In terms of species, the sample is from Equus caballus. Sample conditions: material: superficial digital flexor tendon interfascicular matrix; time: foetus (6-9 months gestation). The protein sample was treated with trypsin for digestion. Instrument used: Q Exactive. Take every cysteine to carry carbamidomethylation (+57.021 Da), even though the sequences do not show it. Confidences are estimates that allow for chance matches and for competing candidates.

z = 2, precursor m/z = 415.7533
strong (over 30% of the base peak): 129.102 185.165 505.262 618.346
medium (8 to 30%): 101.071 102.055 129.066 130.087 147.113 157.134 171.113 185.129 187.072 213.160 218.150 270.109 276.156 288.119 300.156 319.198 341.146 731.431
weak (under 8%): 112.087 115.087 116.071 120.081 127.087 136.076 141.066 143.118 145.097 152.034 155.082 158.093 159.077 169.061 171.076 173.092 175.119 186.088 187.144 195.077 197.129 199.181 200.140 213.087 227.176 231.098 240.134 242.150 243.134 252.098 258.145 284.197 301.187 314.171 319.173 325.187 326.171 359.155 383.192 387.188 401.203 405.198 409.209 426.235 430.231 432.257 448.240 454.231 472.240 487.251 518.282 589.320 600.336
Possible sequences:
1) VLLGETAK	99%
Formula: C37H67N9O12 | Precursor error: +1.4 ppm | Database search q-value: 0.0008 | Measured neutral mass: 829.492 Da | Order not fixed by the main ion series: none
Labelled peaks:
imm E	102.055
y1-18	129.102
y1-17	130.087
LG-28 internal	143.118
TA-28 internal	145.097
y1	147.113
TA-18 internal	155.082
GE-28 internal	159.077
GE-18 internal	169.061
LG internal	171.113
TA internal	173.092
a2	185.165
GE internal	187.072
LL-28 internal	199.181
y2-18	200.140
ET-18 internal	213.087
b2	213.160
y2	218.150
LL internal	227.176
ET internal	231.098
GET-18 internal	270.109
LLG internal	284.197
GET internal	288.119
LGE internal	300.156
y3-18	301.187
y3	319.198
GETA internal	359.155
LGET internal	401.203
y4-18	430.231
y4	448.240
y5-18	487.251
y5	505.262
y6-18	600.336
y6	618.346
y7	731.431